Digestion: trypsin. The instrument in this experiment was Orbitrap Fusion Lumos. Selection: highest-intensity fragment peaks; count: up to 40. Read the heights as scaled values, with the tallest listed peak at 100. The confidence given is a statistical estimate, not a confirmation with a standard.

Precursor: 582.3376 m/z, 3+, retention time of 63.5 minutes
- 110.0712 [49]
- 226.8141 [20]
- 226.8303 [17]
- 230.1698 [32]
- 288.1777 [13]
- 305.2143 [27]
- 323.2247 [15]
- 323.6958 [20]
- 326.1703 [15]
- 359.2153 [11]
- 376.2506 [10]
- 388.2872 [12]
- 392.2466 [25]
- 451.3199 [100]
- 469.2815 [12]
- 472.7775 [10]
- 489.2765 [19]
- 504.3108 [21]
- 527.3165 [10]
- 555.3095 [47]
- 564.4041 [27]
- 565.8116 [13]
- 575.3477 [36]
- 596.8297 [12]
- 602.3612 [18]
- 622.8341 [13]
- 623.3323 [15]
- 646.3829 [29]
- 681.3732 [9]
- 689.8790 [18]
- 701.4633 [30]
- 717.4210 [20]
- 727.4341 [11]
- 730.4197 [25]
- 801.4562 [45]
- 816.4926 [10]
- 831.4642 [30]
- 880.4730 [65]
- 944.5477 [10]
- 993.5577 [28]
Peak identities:
ion	m/z
y4	489.28
y5 +L	602.36
y6 +Q	730.42
y7 +A	801.46
b1 +(+304.21)-A	376.25
b2 +Q	504.31
b3 +A	575.35
b4 +A	646.38
b5 +A	717.42
b6 +N	831.46
b7 +I	944.55
intact tag	305.21
Putative peptide: (+304.21)-AQAAANIAQLTVNR (0.99)
Formula: C68[13C]7H130N22[15N]2O23; Calculated mass: 1743.9916 Da; Precursor error: -0.4 ppm; Explained intensity: 31%; Bonds covered: 10 of 13; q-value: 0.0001; Neutral mass: 1743.991 Da; Order not fixed by the main ion series: T11-R14